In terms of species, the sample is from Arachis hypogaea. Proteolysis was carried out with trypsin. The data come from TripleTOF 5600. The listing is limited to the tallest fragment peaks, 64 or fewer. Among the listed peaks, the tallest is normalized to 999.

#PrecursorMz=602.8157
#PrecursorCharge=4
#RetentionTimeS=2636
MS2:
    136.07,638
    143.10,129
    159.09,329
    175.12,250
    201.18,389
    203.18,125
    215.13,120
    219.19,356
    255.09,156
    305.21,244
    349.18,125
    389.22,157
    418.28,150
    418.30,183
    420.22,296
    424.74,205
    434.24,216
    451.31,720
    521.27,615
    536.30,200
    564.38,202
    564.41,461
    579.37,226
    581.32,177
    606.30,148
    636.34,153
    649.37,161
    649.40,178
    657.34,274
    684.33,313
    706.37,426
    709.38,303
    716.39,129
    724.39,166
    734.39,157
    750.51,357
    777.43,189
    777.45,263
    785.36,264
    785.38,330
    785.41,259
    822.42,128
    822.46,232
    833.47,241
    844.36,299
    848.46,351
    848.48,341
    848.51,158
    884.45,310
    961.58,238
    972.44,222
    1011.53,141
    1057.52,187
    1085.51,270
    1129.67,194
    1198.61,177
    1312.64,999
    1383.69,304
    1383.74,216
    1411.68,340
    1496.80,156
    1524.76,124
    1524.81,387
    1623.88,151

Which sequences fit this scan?
* WDRRDDQILNVLVTYTASSR - almost certain

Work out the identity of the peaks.
Imm-Y	136.07
Imm-W	159.09
y(1)	175.12
y(3)	349.18
y(4)	420.22
y(5)	521.27
y(6)	684.33
b(11)²⁺	706.37
y(7)	785.38
b(6)	844.36
y(8)	884.45
b(7)	972.44
a(8)	1057.52
b(8)	1085.51
b(9)	1198.61
b(10)	1312.64
b(11)	1411.68
a(12)	1496.80
b(12)	1524.81
b(13)	1623.88

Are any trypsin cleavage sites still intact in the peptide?
2, located after R3 and R4.

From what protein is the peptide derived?
Legume lectin domain-containing protein (Ahy_A09g041451, A0A445BCT0), residues 184 to 203; the same sequence is also encoded elsewhere (other genes: 1).

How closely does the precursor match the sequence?
The computed m/z is 602.8134; the error is therefore +3.8 ppm.

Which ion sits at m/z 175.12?
The annotation at m/z 175.12 is y(1), which stands for the last residue (R), charge 1+.